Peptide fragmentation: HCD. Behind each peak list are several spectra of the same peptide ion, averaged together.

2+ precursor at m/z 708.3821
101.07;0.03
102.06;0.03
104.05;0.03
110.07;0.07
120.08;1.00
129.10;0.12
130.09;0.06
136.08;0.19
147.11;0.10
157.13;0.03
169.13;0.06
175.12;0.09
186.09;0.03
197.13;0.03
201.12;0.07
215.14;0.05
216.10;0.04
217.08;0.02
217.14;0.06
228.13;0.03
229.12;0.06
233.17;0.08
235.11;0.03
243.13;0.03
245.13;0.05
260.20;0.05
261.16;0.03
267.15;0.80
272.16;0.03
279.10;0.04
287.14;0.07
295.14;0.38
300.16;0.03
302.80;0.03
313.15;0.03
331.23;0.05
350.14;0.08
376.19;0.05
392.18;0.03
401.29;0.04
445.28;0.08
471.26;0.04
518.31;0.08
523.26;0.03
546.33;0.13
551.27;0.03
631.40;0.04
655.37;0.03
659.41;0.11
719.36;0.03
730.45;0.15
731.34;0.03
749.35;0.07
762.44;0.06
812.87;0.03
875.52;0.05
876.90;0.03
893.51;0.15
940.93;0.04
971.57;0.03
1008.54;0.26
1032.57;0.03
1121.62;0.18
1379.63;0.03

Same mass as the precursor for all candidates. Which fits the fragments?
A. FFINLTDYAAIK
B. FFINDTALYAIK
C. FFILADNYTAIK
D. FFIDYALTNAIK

Choice D (FFIDYALTNAIK). Match counts for b and y ions: 6 for A, 6 for B, 6 for C and 12 for D.

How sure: near certain, 99%
Marked peaks: Imm-F (120.08), y1-H2O (129.10), y1-NH3 (130.09), Imm-Y (136.08), y1 (147.11), internal-NA (186.09), internal-LT-H2O (197.13), internal-ID-CO (201.12), internal-LT (215.14), internal-TN (216.10), internal-ID (229.12), internal-FI-CO (233.17), internal-YA (235.11), y2 (260.20), internal-FI (261.16), a2 (267.15), internal-DY (279.10), internal-TNA (287.14), b2 (295.14), y3 (331.23), internal-DYA (350.14), internal-FID (376.19), internal-IDY (392.18), y4 (445.28), b4 (523.26), y5 (546.33), y6 (659.41), y7 (730.45), y8 (893.51), y9 (1008.54), y10 (1121.62)